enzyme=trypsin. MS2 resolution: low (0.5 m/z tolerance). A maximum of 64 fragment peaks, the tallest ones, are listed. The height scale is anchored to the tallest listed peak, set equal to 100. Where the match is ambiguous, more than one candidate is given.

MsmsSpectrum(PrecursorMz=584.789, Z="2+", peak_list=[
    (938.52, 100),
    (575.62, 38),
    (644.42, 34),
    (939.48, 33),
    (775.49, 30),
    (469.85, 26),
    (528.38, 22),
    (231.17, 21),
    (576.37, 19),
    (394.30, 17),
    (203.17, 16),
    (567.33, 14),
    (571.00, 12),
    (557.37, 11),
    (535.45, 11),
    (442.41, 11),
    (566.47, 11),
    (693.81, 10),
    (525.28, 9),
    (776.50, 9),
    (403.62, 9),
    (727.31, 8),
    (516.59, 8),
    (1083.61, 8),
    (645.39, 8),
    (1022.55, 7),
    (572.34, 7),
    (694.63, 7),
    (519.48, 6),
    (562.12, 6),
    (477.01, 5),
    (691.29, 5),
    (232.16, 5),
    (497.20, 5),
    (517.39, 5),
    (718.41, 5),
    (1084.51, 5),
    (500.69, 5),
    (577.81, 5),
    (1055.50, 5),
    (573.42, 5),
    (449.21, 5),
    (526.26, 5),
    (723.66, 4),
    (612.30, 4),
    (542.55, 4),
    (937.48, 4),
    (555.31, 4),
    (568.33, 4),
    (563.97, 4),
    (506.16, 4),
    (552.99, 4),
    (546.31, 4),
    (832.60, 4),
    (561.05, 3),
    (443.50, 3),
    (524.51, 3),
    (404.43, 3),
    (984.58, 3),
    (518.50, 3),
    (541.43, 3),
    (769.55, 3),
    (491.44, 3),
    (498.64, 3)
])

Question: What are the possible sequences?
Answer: MVYMSDPVVK
Confidence: 0.99

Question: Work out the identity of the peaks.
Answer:
y4+	442.41
y5+	557.37
y6+	644.42
y7+	775.49
y8+	938.52
y8++	469.85
b2+	231.17
b3+	394.30
b4+	525.28
b5+	612.30
b6+	727.31
b9+	1022.55
a2+	203.17
a4+	497.20
precursor-H2O++	575.62
y4+ isotope	443.50
y6+ isotope	645.39
y7+ isotope	776.50
y8+ isotope	939.48

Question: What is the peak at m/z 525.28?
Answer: mz=525.28; ion=b4+; description=the first 4 residues (MVYM), charge 1+

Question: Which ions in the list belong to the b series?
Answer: b2, b3, b4, b5, b6 and b9.

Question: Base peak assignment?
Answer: m/z 938.52 is assigned as y8+, that is, the last 8 residues (YMSDPVVK), charge 1+.

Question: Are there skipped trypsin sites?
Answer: No, none.